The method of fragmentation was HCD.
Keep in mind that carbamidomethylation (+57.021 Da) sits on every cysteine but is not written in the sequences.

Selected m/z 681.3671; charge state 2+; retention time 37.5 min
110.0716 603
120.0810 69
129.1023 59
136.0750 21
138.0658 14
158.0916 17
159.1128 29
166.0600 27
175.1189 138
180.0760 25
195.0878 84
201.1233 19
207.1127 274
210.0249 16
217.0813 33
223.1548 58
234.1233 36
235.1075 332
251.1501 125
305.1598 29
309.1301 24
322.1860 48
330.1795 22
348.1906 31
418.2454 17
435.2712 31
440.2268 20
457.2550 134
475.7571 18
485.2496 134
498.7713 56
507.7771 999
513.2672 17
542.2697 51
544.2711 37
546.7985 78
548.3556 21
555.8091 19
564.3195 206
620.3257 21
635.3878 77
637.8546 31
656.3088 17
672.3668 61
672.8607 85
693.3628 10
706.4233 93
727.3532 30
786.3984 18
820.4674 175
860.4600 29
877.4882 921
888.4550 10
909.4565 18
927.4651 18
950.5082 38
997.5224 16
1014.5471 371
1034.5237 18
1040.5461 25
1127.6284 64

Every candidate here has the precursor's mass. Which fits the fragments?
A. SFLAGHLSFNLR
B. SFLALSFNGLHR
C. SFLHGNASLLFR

C, peptide SFLHGNASLLFR.

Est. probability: 0.90
Interpreted peaks:
175.1189,y_1
322.1860,y_2
435.2712,y_3
548.3556,y_4
635.3878,y_5
706.4233,y_6
820.4674,y_7
877.4882,y_8
1014.5471,y_9
507.7771,y_9(2+)
1127.6284,y_10
564.3195,y_10(2+)
637.8546,y_11(2+)
235.1075,b_2
348.1906,b_3
485.2496,b_4
542.2697,b_5
656.3088,b_6
727.3532,b_7
927.4651,b_9
1040.5461,b_10
158.0916,y_1-NH3
305.1598,y_2-NH3
418.2454,y_3-NH3
860.4600,y_8-NH3
997.5224,y_9-NH3
498.7713,y_9-H2O(2+)
555.8091,y_10-NH3(2+)
330.1795,b_3-H2O
909.4565,b_9-H2O
207.1127,a_2
457.2550,a_4
672.3668,parent-H2O(2+)
672.8607,parent-NH3(2+)
195.0878,internal HG
201.1233,internal SL
223.1548,internal LH-CO
251.1501,internal LH
309.1301,internal HGN
110.0716,Imm-H
120.0810,Imm-F